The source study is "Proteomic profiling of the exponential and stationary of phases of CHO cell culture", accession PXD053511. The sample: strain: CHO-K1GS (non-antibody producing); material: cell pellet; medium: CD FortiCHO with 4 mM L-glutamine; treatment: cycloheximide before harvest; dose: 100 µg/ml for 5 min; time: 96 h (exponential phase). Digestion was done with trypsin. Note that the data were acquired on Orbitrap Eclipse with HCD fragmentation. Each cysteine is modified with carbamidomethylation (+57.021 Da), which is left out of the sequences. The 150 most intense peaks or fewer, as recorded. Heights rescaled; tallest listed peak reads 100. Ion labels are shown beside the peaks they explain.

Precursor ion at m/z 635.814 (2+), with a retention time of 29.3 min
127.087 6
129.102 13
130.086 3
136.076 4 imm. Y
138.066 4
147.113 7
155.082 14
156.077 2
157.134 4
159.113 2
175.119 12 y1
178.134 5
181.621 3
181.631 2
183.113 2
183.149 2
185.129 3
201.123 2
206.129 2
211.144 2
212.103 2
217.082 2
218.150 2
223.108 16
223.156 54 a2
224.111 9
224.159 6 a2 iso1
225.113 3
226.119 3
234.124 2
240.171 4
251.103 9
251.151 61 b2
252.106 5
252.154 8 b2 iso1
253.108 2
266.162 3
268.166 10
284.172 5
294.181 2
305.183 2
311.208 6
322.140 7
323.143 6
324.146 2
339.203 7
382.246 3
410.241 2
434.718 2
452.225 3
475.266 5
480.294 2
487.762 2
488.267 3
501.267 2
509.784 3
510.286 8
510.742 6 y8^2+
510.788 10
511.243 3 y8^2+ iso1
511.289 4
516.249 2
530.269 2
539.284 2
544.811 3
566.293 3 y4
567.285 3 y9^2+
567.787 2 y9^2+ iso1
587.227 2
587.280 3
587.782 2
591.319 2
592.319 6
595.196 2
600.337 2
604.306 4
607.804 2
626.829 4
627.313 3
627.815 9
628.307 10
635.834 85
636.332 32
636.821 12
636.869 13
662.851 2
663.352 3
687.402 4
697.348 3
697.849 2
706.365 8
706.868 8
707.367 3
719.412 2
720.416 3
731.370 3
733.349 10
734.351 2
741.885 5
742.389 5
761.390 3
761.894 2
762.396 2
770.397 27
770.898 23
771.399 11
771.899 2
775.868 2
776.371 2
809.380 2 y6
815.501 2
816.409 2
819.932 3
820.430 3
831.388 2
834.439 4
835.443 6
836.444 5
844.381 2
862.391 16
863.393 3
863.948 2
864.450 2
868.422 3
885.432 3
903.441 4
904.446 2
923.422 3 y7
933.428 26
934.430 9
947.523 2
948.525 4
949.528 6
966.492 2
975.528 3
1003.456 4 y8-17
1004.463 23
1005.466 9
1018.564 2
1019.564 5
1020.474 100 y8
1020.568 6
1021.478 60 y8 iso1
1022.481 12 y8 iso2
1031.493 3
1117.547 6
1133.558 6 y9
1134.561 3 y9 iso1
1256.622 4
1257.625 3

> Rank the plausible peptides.
* HLPNNEYIDR (0.98)